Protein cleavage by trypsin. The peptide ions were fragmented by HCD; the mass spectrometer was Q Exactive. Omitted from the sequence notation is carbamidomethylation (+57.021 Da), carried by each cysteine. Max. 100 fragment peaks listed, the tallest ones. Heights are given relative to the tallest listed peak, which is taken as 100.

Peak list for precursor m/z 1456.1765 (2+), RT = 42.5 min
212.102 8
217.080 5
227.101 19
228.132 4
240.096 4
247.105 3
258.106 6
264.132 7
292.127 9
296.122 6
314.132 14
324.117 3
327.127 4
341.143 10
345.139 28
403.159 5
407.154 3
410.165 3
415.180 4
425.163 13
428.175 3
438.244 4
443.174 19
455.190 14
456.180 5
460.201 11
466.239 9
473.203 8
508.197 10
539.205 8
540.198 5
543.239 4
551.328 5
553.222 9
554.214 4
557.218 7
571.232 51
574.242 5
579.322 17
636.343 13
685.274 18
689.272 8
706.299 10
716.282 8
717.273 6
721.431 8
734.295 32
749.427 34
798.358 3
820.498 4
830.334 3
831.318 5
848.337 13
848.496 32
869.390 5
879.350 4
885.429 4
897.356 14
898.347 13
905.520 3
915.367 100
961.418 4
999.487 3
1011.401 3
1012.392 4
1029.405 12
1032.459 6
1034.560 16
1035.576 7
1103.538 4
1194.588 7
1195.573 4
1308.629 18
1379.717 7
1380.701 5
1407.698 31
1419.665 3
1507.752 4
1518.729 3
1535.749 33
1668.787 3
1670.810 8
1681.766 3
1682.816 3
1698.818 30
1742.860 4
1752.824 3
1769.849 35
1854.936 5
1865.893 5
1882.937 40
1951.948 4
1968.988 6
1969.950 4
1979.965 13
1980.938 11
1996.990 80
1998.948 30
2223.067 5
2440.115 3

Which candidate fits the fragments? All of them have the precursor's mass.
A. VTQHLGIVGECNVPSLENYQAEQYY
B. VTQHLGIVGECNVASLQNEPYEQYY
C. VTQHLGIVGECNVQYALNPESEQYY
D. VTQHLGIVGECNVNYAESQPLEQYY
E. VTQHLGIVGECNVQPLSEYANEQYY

C fits best. Matched fragment ions of the b and y series: 12 for A, 12 for B, 22 for C, 12 for D and 14 for E.

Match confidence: high, 99%
Peak labels: y2+ = 345.139, y3+ = 473.203, y5+ = 689.272, y7+ = 915.367, y8+ = 1029.405, b4+ = 466.239, b5+ = 579.322, b6+ = 636.343, b7+ = 749.427, b8+ = 848.496, b9+ = 905.520, b10+ = 1034.560, b11+ = 1194.588, b12+ = 1308.629, b13+ = 1407.698, b14+ = 1535.749, b15+ = 1698.818, b16+ = 1769.849, b16++ = 885.429, b17+ = 1882.937, b18+ = 1996.990, b20+ = 2223.067, y3-H2O+ = 455.190, y3-NH3+ = 456.180, y7-H2O+ = 897.356, y7-NH3+ = 898.347, y8-H2O+ = 1011.401, y8-NH3+ = 1012.392, b14-NH3+ = 1518.729, b16-NH3+ = 1752.824, b17-NH3+ = 1865.893, b18-NH3+ = 1979.965, b20-NH3++ = 1103.538, a4+ = 438.244, a5+ = 551.328, a7+ = 721.431, a8+ = 820.498, a14+ = 1507.752, a17+ = 1854.936, a18+ = 1968.988, NP internal = 212.102, ES internal = 217.080, PE internal = 227.101, VQ internal = 228.132, EQ-H2O internal = 240.096, EQ internal = 258.106, QY-CO internal = 264.132, QY internal = 292.127, PES-H2O internal = 296.122, PES internal = 314.132, NPE internal = 341.143, NPES internal = 428.175, PESE internal = 443.174, PESEQ internal = 571.232, PESEQY internal = 734.295